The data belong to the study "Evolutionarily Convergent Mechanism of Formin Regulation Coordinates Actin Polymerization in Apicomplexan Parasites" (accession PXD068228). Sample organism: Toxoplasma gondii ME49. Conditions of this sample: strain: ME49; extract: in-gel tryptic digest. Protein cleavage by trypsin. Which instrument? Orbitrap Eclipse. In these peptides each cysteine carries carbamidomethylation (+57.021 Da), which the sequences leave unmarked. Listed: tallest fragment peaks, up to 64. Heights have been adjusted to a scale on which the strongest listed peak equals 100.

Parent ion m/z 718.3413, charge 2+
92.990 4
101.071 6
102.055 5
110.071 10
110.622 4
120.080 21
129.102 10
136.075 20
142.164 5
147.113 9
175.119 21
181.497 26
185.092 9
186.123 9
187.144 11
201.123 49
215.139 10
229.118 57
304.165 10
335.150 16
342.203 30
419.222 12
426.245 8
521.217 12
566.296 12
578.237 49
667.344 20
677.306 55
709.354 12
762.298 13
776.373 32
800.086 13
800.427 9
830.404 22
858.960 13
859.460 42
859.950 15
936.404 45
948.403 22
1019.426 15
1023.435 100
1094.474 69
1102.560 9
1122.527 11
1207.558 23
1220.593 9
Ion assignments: y1 +R (175.119), y2 +C (335.150), y4 +GE (521.217), y5 +G (578.237), y6 +V (677.306), y7 +V (776.373), y8 +C (936.404), y9 +S (1023.435), y10 +A (1094.474), y11 +L (1207.558), b2 +DI (229.118), b3 +L (342.203), a2 (201.123), imm(E) (102.055)
Likeliest peptide: DILASCVVGGECR 90%
Chemical formula: C57H98N18O21S2 | Calculated monoisotopic mass: 1434.6595 Da | Precursor error: +5.9 ppm | Explained intensity: 57% | Backbone bonds with an ion: 10 of 12 | Protein's organism: Toxoplasma gondii | Neutral mass: 1434.668 Da